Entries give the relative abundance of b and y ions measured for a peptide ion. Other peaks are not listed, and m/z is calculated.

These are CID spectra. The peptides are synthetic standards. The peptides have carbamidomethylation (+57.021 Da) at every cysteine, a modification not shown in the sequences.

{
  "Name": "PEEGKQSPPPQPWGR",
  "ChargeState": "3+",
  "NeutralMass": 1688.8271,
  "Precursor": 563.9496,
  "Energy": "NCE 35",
  "masses": [175.119,227.103,258.140,322.169,335.164,356.145,370.696,378.680,413.167,418.220,419.222,427.206,467.748,475.733,511.264,515.273,524.259,541.262,575.294,588.288,636.815,639.341,643.331,667.852,669.320,729.854,732.373,740.384,756.352,758.365,796.894,837.437,853.405,934.489,1021.521,1175.569],
  "heights": [42,153,83,14,28,83,55,55,69,180,222,153,999,180,166,652,125,333,28,180,69,55,125,97,55,55,583,541,264,69,194,291,69,83,28,14],
  "annotation": ["y_1","b_2","y_4²⁺","y_5²⁺","b_6²⁺","b_3","y_6²⁺","b_7²⁺","b_4","y_3","y_7²⁺","b_8²⁺","y_8²⁺","b_9²⁺","y_9²⁺","y_4","b_10²⁺","b_5","y_10²⁺","b_11²⁺","b_12²⁺","y_11²⁺","y_5","y_12²⁺","b_6","b_13²⁺","y_13²⁺","y_6","b_7","b_14²⁺","y_14²⁺","y_7","b_8","y_8","y_9","b_11"]
}

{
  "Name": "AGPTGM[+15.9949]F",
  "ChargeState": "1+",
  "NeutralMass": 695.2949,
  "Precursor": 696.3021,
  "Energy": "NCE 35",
  "masses": [313.122,327.166,370.143,384.188,471.191,531.223,568.244,625.265],
  "heights": [80,30,70,70,20,549,999,60],
  "annotation": ["y_2","b_4","y_3","b_5","y_4","b_6","y_5","y_6"]
}

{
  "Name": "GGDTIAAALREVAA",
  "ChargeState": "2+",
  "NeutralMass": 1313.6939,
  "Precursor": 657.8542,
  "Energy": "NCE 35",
  "masses": [389.203,444.209,463.756,492.795,515.246,528.278,543.319,545.304,577.812,586.283,600.833,613.330,629.344,729.425,770.404,800.462,871.500,926.505,1055.548,1085.631,1154.616],
  "heights": [10,30,40,20,30,140,30,80,719,60,70,999,240,40,70,40,50,100,110,10,130],
  "annotation": ["y_4","b_5","b_10²⁺","y_10²⁺","b_6","b_11²⁺","y_11²⁺","y_5","b_12²⁺","b_7","y_12²⁺","b_13²⁺","y_13²⁺","y_7","b_9","y_8","y_9","b_10","b_11","y_11","b_12"]
}

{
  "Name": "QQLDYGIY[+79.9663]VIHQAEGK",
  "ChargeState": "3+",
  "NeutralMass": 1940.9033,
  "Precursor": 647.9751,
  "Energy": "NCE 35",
  "masses": [204.134,257.124,333.177,335.169,370.208,391.711,404.214,441.246,485.235,532.273,562.760,619.302,648.299,669.331,729.345,769.856,782.416,786.858,805.374,843.400,869.895,881.484,898.406,907.430,1124.514],
  "heights": [70,20,20,40,10,60,50,70,30,80,689,180,10,190,360,10,100,999,10,709,40,70,70,10,40],
  "annotation": ["y_2","b_2","y_3","y_6²⁺","b_3","y_7²⁺","y_4","y_8²⁺","b_4","y_5","y_9²⁺","y_10²⁺","b_5","y_6","y_12²⁺","b_12²⁺","y_7","y_13²⁺","b_13²⁺","y_14²⁺","b_14²⁺","y_8","b_15²⁺","y_15²⁺","y_9"]
}

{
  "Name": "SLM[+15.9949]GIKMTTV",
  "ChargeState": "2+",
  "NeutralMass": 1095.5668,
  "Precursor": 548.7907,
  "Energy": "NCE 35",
  "masses": [201.123,219.134,290.162,320.182,348.159,375.215,389.204,405.180,439.727,448.733,451.222,490.251,505.275,518.264,579.317,646.359,692.401,749.423,777.400,878.447,896.458,979.495],
  "heights": [95,210,21,32,137,32,21,63,84,999,63,515,84,662,704,42,95,747,105,431,410,221],
  "annotation": ["b_2","y_2","y_5²⁺","y_3","b_3","y_7²⁺","b_7²⁺","b_4","b_8²⁺","y_8²⁺","y_4","b_9²⁺","y_9²⁺","b_5","y_5","b_6","y_6","y_7","b_7","b_8","y_8","b_9"]
}

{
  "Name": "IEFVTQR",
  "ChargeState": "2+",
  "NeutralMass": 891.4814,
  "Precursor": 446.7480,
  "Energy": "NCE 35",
  "masses": [175.119,243.134,303.178,325.685,390.202,404.225,489.271,503.294,590.318,650.362,779.405],
  "heights": [50,519,30,40,110,180,60,150,10,999,60],
  "annotation": ["y_1","b_2","y_2","y_5²⁺","b_3","y_3","b_4","y_4","b_5","y_5","y_6"]
}

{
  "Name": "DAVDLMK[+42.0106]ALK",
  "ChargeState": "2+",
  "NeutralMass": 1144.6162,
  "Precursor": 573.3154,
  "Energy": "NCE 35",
  "masses": [187.071,260.197,286.140,331.234,373.236,401.167,430.749,480.283,500.263,501.340,514.251,515.802,632.380,645.291,745.464,815.397,860.491,886.434,959.559,999.518],
  "heights": [60,100,150,200,20,150,20,450,20,330,240,40,490,160,280,190,999,190,260,769],
  "annotation": ["b_2","y_2","b_3","y_3","y_6²⁺","b_4","y_7²⁺","y_8²⁺","b_9²⁺","y_4","b_5","y_9²⁺","y_5","b_6","y_6","b_7","y_7","b_8","y_8","b_9"]
}

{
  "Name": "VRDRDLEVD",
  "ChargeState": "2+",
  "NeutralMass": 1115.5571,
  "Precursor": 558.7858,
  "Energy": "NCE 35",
  "masses": [233.113,256.177,264.156,321.670,371.204,378.212,431.201,442.733,475.240,492.267,509.252,527.305,642.332,746.368,861.395,884.458],
  "heights": [90,70,40,789,230,80,30,999,120,719,60,140,170,240,150,20],
  "annotation": ["y_2","b_2","b_4²⁺","b_5²⁺","b_3","b_6²⁺","y_7²⁺","b_7²⁺","y_4","b_8²⁺","y_8²⁺","b_4","b_5","y_6","y_7","b_7"]
}

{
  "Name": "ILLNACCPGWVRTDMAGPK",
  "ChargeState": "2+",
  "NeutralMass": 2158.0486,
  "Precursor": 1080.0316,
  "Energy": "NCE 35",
  "masses": [301.187,372.224,503.265,525.340,609.308,618.292,657.835,685.370,719.339,720.866,737.850,771.389,817.865,845.401,853.384,875.440,894.423,910.405,929.942,942.454,958.452,966.948,974.509,999.475,1006.979,1023.490,1160.588,1185.554,1217.609,1284.623,1314.662,1440.724,1474.693,1541.772,1634.724,1656.798,1705.761,1787.839,1819.804,1858.876,1915.898,1932.888],
  "heights": [10,40,320,50,20,30,60,30,50,20,40,40,100,80,200,230,20,350,10,70,120,380,230,20,60,140,80,70,80,50,999,70,240,40,170,420,70,90,70,200,120,20],
  "annotation": ["y_3","y_4","y_5","b_5","y_11²⁺","y_6","y_12²⁺","b_6","y_7","b_12²⁺","y_13²⁺","b_13²⁺","y_14²⁺","b_7","y_15²⁺","y_8","b_15²⁺","y_16²⁺","b_16²⁺","b_8","b_17²⁺","y_17²⁺","y_9","b_9","b_18²⁺","y_18²⁺","y_10","b_10","y_11","b_11","y_12","b_12","y_13","b_13","y_14","b_14","y_15","b_15","y_16","b_16","b_17","y_17"]
}

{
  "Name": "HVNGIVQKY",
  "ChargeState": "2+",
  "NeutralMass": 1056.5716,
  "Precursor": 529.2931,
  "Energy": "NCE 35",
  "masses": [182.081,237.135,310.176,351.178,438.235,521.283,620.352,707.409,748.410,821.452,876.505,920.520],
  "heights": [50,40,40,290,999,20,80,420,110,80,50,20],
  "annotation": ["y_1","b_2","y_2","b_3","y_3","b_5","b_6","y_6","b_7","y_7","b_8","y_8"]
}

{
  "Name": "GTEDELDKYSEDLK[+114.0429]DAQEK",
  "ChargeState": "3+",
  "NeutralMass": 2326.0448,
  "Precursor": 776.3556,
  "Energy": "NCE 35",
  "masses": [276.155,403.146,404.214,416.712,444.701,473.254,475.251,526.233,530.767,532.189,569.749,590.278,595.288,634.270,638.804,645.273,691.783,720.336,748.325,760.300,784.384,832.416,841.897,869.394,888.395,898.439,926.908,945.500,962.426,962.960,1020.474,1026.456,1051.458,1060.527,1084.995,1090.977,1138.490,1189.570,1267.532,1276.602,1382.559,1439.665,1495.643],
  "heights": [100,60,70,220,40,400,470,10,220,60,30,999,70,20,120,80,350,160,110,160,130,899,470,460,100,470,360,200,20,310,559,260,230,240,190,280,110,70,160,70,240,20,190],
  "annotation": ["y_2","b_4","y_3","y_6²⁺","b_8²⁺","y_7²⁺","y_4","b_9²⁺","y_8²⁺","b_5","b_10²⁺","y_5","y_9²⁺","b_11²⁺","y_10²⁺","b_6","b_12²⁺","y_11²⁺","b_13²⁺","b_7","y_12²⁺","y_6","y_13²⁺","b_14²⁺","b_8","y_14²⁺","b_15²⁺","y_7","b_16²⁺","y_15²⁺","y_16²⁺","b_17²⁺","b_9","y_8","y_17²⁺","b_18²⁺","b_10","y_9","b_11","y_10","b_12","y_11","b_13"]
}

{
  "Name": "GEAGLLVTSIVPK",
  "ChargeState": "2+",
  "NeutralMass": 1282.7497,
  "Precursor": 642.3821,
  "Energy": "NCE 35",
  "masses": [244.166,258.108,343.234,428.214,428.779,456.318,541.298,543.350,549.350,613.871,741.414,743.466,828.446,856.550,941.530,969.634,1026.656,1040.599,1097.693,1137.651],
  "heights": [539,40,250,150,20,90,270,320,80,190,240,470,80,470,200,40,60,999,30,20],
  "annotation": ["y_2","b_3","y_3","b_5","y_8²⁺","y_4","b_6","y_5","y_11²⁺","y_12²⁺","b_8","y_7","b_9","y_8","b_10","y_9","y_10","b_11","y_11","b_12"]
}